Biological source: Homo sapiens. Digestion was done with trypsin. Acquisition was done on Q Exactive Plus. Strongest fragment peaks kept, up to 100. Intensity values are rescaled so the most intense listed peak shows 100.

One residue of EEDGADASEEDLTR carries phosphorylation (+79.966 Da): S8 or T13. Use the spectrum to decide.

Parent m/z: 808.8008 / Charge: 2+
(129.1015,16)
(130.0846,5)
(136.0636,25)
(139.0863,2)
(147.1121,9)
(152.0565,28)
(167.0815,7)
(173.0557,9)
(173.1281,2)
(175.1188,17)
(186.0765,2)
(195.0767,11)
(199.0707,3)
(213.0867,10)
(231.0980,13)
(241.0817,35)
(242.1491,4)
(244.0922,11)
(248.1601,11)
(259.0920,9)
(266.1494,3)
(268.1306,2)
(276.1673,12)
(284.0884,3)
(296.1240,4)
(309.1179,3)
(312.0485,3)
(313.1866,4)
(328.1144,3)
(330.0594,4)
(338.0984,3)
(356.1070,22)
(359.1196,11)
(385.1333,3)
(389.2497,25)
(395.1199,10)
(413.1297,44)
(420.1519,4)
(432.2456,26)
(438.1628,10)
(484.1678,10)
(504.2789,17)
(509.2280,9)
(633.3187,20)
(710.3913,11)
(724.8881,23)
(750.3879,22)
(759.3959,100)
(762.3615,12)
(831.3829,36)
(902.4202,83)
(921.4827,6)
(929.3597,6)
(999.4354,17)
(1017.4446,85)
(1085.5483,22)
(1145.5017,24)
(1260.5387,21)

Result: site S8, EEDGADAS(ph)EEDLTR. Localization to S8 is in line with y3 at 389.2497, y4 at 504.2789 and y5 at 633.3187; localization to T13 is not.

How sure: 99%
Interpreted peaks: [(173.0557, "int(DG)"), (175.1188, "y1"), (231.0980, "a2"), (241.0817, "b2-H2O"), (244.0922, "int(DGA)"), (259.0920, "b2"), (276.1673, "y2"), (356.1070, "b3-H2O"), (359.1196, "int(DGAD)"), (389.2497, "y3"), (413.1297, "b4-H2O"), (484.1678, "b5-H2O"), (504.2789, "y4"), (509.2280, "y9-H3PO4²⁺"), (633.3187, "y5"), (762.3615, "y6"), (831.3829, "y7-H3PO4"), (902.4202, "y8-H3PO4"), (929.3597, "y7"), (1017.4446, "y9-H3PO4"), (1145.5017, "y11-H3PO4"), (1260.5387, "y12-H3PO4")]